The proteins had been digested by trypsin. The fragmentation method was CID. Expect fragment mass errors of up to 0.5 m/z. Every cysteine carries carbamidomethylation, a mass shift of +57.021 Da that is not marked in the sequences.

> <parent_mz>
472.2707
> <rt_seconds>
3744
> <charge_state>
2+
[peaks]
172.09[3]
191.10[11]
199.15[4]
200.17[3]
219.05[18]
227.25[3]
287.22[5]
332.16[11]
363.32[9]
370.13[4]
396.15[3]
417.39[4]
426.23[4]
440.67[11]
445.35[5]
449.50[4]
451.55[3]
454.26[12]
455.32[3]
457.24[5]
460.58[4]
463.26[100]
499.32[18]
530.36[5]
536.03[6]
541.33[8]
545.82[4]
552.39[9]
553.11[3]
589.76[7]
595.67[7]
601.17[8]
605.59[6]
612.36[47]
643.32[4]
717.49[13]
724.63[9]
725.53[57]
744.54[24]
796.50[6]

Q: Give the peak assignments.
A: 499.32 (y5), 612.36 (y6), 725.53 (y7), 363.32 (y7^2), 796.50 (y8), 219.05 (b2), 332.16 (b3), 445.35 (b4), 191.10 (a2), 417.39 (a4), 463.26 (precursor-H2O^2)

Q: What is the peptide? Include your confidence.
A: FAIIETGGK[+8.0142]
P(correct): 99%

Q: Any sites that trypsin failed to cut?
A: It has none.

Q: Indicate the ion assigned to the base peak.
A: It is precursor-H2O^2 at m/z 463.26: the whole peptide after loss of water.

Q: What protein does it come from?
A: Large ribosomal subunit protein bL21 (rplU, A6QHI9), residues 2 to 10.

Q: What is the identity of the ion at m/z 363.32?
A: The peak at m/z 363.32 is y7^2: the last 7 residues (IIETGGK), charge 2+.